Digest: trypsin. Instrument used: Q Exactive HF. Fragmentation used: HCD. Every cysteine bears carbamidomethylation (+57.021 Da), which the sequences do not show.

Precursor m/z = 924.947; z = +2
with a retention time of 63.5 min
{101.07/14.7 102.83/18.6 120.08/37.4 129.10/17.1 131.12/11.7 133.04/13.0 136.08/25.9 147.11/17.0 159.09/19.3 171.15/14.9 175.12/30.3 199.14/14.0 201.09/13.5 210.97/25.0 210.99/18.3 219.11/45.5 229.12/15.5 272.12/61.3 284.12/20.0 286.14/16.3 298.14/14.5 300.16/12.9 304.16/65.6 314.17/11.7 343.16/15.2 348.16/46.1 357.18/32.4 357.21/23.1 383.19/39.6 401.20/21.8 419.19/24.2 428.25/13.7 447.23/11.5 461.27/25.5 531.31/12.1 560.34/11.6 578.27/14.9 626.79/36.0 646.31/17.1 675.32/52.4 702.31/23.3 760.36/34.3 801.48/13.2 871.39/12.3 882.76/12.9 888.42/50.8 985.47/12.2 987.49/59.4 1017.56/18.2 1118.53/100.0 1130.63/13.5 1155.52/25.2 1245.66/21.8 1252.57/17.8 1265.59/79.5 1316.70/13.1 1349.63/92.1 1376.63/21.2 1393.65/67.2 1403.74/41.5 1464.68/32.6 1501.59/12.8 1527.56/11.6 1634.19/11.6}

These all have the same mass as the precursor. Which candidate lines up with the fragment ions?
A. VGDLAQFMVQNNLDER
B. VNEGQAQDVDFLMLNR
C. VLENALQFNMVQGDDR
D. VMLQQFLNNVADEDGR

Option A.

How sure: very high
Labelled peaks: y9 at 1118.53, y10 at 1265.59, y11 at 1393.65, y2 at 304.16, b3 at 272.12, y8 at 987.49, y7 at 888.42, Imm-F at 120.08, y6 at 760.36, y12 at 1464.68, int GDLA at 357.18, y1 at 175.12, y3 at 419.19, y11-17 at 1376.63, y5 at 646.31, a2 at 129.10, int GDL at 286.14, int DL at 229.12, int NLD at 343.16, Imm-Q at 101.07, int DLA at 300.16, y7-17 at 871.39